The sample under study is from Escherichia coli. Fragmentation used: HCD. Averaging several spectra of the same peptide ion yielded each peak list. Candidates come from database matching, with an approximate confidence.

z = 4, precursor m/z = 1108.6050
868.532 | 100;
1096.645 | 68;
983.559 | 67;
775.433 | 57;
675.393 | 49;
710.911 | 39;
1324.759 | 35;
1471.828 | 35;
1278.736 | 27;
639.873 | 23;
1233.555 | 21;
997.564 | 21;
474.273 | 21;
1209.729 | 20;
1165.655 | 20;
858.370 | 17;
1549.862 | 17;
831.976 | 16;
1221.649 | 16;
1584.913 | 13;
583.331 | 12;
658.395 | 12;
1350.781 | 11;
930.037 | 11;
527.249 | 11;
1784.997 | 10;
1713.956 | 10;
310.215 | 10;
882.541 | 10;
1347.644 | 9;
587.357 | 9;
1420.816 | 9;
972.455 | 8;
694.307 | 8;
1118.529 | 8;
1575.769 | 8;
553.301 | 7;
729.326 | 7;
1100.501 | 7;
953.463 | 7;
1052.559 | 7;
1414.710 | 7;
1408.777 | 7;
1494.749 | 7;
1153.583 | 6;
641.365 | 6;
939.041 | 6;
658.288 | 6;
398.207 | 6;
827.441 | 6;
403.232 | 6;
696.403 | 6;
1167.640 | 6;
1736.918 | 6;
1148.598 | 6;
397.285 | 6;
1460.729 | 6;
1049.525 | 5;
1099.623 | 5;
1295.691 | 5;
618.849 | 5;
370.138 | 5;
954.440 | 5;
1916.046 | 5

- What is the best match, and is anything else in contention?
  AVLLDEKIDPALAAEILTLPSVNEMAELFDIIDPIAIAEVR
Reliability: almost certain

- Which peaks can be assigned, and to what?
  y(8)+ (868.532), y(10)+ (1096.645), y(9)+ (983.559), b(15)++ (775.433), b(13)++ (675.393), b(14)++ (710.911), y(12)+ (1324.759), y(13)+ (1471.828), b(12)+ (1278.736), b(12)++ (639.873), b(9)+ (997.564), y(4)+ (474.273), y(11)+ (1209.729), b(11)+ (1165.655), b(15)+ (1549.862), b(16)++ (831.976), y(22)++ (1221.649), y(14)+ (1584.913), b(11)++ (583.331), y(6)+ (658.395), b(18)-H2O++ (930.037), int(PSVNE) (527.249), y(16)+ (1784.997), y(15)+ (1713.956), b(8)+ (882.541), y(5)+ (587.357), b(14)+ (1420.816), int(PALAAE) (553.301), b(18)++ (939.041), int(PSVNEM) (658.288), int(PSVN) (398.207), y(3)+ (403.232), b(4)+ (397.285), y(17)+ (1916.046)

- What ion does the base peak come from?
  For m/z 868.532, the assignment is y(8)+: the last 8 residues (PIAIAEVR), charge 1+.